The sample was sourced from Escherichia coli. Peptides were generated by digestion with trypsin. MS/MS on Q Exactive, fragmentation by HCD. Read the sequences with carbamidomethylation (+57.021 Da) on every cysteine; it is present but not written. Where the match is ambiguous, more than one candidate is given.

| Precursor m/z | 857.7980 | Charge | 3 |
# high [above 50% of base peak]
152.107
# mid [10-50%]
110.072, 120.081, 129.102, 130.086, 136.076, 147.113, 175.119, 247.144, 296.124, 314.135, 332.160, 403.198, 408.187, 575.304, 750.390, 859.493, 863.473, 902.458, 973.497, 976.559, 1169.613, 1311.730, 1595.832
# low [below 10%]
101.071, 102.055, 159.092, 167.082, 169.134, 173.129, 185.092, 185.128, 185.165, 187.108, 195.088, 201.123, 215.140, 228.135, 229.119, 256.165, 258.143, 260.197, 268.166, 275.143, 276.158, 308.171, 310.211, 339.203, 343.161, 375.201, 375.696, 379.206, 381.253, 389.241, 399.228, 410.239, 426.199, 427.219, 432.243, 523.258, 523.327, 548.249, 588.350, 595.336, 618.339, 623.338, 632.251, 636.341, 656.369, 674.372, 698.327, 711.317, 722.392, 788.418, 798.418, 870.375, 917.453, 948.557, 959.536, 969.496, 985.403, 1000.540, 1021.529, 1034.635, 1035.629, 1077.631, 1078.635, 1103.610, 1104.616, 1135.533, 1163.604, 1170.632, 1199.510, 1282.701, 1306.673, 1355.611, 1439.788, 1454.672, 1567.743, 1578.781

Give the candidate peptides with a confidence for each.
GHIAGSINLLPSEIK[Crotonyl]ANNVGELEK (very high)

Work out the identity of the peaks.
b8 750.390 | b9 863.473 | b10 976.559 | y1 147.113 | y9 973.497 | y1-H2O 129.102 | imm. H 110.072 | y5 575.304 | y8 902.458 | y14 1595.832 | y10 1169.613 | PSE internal 314.135 | y1-NH3 130.086 | PSE-H2O internal 296.124 | b3 308.171 | b2 195.088 | y3 389.241 | b6 523.258 | LPSE internal 427.219 | y14++ 798.418 | y6-H2O 656.369 | y7 788.418 | PSEIK[Crotonyl] internal 623.338 | imm. E 102.055 | b7 636.341 | y6 674.372 | y2-H2O 258.143 | b9++ 432.243 | y2 276.158 | b7-H2O 618.339 | y11 1282.701 | b4 379.206 | b8++ 375.696 | IK[Crotonyl]A internal 381.253 | b10-NH3 959.536 | a8 722.392

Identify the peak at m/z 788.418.
It is y7 at m/z 788.418: the last 7 residues (NVGELEK), charge 1+.

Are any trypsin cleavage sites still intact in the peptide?
None were missed.

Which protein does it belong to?
Uncharacterized protein YibN (yibN, P0AG29), residues 68 to 91.

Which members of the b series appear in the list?
b2, b3, b4, b6, b7, b8, b9 and b10.